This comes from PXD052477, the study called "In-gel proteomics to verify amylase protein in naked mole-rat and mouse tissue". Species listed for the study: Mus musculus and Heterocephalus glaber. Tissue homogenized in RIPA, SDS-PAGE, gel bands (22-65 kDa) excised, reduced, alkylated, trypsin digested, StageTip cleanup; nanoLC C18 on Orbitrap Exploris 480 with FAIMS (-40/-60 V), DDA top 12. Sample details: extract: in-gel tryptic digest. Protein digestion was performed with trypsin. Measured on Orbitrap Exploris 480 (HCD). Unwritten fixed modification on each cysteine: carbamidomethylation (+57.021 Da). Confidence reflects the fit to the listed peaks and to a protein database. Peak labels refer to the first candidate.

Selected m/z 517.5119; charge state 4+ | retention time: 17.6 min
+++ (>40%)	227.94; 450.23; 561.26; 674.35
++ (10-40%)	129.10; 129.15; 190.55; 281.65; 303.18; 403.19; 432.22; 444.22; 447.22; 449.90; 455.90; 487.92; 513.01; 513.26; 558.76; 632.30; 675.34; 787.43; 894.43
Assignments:
- 303.18: y2
- 432.22: y3
- 561.26: y4
- 674.35: y5
- 787.43: y6
- 894.43: b9
- 450.23: y7-NH3++
- 403.19: b8-H2O++
- 632.30: b12-NH3++
- 513.01: precursor-H2O++++
- 513.26: precursor-NH3++++
Sequence: QAGRGHSEAKEEILEEQR [strong]
Mods: none
Chemical formula: C84H139N29O32
Cleavages seen: 6 of 17
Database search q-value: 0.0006
Precursor neutral mass: 2066.018 Da
Stretches of unproven order: Q1-A9, K10-E12, Q17-R18